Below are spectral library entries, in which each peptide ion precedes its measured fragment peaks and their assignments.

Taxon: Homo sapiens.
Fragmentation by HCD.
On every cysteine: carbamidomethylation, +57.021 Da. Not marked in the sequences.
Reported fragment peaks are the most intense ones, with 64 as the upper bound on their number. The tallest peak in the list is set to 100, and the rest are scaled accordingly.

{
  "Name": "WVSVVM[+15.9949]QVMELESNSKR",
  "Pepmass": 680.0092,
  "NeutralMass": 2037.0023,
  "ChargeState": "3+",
  "m_z": [120.0811,129.1024,130.0652,132.0808,136.0758,143.1182,147.1129,157.1336,159.0918,170.0602,171.1130,175.1191,176.1069,186.1277,187.0871,196.1119,213.1397,215.1389,233.1284,241.1336,258.1606,261.1240,269.1285,283.0253,286.1547,338.1508,346.1059,355.1769,373.1874,375.1696,433.2108,442.2668,454.2440,537.3198,551.3320,585.3389,591.3216,660.3295,674.3398,700.3559,706.4108,706.9080,720.3631,734.3492,737.3852,741.8721,751.8852,752.3878,768.4306,783.8851,833.4402,833.9223,843.9982,844.9354,870.4684,876.9357,901.5420,926.4708,926.9719,962.4955,964.4910,1028.5476,1093.5282,1192.6056],
  "rel_int": [15,16,11,8,14,7,7,6,25,12,4,10,4,14,10,6,14,4,7,55,100,4,13,5,27,6,5,4,5,5,4,4,4,5,7,6,16,5,6,4,4,6,14,7,5,9,4,5,13,13,16,8,5,19,5,64,6,5,10,9,5,7,22,6],
  "ann": ["","","","","","","","","imm(W)","","","y1","","","","","","","","","a2","","","","b2","","","b3-H2O","b3","int. VM[+15.9949]Q","int. SVVM[+15.9949]","","b4-H2O","","","","y5","","p-NH3^3","b6-H2O","","","y6","y12^2","","","y13-CH4SO^2","y13-CH4SO^2 13C","","y13^2","y7","","","y15-CH4SO^2","","y15^2","","y16^2","y16^2 13C","y8","","","y9","y10"]
}
Certainty: high, 99%

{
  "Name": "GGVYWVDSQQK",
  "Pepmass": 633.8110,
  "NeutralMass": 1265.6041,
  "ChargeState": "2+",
  "m_z": [110.0716,120.0814,129.1026,130.0867,136.0761,147.1129,159.0923,169.0979,175.1183,185.1653,186.1242,187.1089,191.0820,213.9927,214.1192,215.1039,226.1188,235.1450,255.0196,258.1444,272.1725,274.0132,275.1728,284.0092,294.9538,306.9921,313.0256,315.0419,322.1552,332.1591,349.1868,350.1515,355.1776,377.1833,386.2042,403.2290,403.9269,429.9776,430.1936,437.2083,454.9830,455.9678,471.9883,490.2630,496.9915,518.2397,527.2517,534.7883,535.2709,557.2244,563.2668,564.2619,587.2749,605.2905,625.3101,662.3299,704.3600,755.3272,801.4020,890.4382,952.4609,1053.5001,1267.3320,1267.6819],
  "rel_int": [3,5,14,3,56,9,12,8,3,3,2,4,11,7,44,3,3,3,12,9,12,5,5,8,3,4,12,3,19,3,15,23,2,5,10,4,4,3,2,3,11,2,4,34,4,4,3,4,11,3,12,3,3,56,4,3,100,3,4,83,4,26,3,3],
  "ann": ["","","y1-H2O","y1-NH3","imm(Y)","y1","imm(W)","","","","a3","int. VD-CO","","","b3","int. VD","","","","y2-NH3","","","y2","","","","","","int. YW-CO","","a4","int. YW","","b4","y3-NH3","y3","","","int. VDSQ","y7-NH3^2","","","","y4","","","y8^2","","a5","","b5","","y5-H2O","y5","","b6","y6","","","y7","","y8","",""]
}
Certainty: high, 99%